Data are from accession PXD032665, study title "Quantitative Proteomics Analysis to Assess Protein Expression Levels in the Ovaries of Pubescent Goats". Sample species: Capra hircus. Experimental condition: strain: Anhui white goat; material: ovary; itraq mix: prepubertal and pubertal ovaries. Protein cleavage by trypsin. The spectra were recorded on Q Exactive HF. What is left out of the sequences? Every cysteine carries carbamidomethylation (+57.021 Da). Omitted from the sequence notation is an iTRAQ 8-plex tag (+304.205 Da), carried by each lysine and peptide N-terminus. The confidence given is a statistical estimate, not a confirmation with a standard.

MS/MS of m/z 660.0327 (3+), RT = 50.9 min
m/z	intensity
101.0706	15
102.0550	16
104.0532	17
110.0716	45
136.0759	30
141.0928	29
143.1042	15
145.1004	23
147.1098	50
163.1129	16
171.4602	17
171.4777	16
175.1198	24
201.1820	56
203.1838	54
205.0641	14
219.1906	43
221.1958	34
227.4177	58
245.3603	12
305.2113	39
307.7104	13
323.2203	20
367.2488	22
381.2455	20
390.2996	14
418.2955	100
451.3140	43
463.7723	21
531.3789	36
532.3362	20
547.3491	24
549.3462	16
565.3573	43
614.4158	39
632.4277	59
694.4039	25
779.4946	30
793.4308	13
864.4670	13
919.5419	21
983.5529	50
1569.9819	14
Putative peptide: LLTFM[Oxidation]GMAVENK
Probability: 0.98
Modified residues: oxidation on M5 | Precursor mass error: -6.4 ppm | Bonds covered: 8 of 11 | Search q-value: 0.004 | Measured neutral mass: 1977.076 Da
Peak identities: 451.3140 (y1); 565.3573 (y2); 694.4039 (y3); 418.2955 (b1); 531.3789 (b2); 632.4277 (b3); 779.4946 (b4); 983.5529 (b6); 547.3491 (y2-H2O); 614.4158 (b3-H2O); 390.2996 (a1); 102.0550 (imm. E); 104.0532 (imm. M); 305.2113 (tag ion)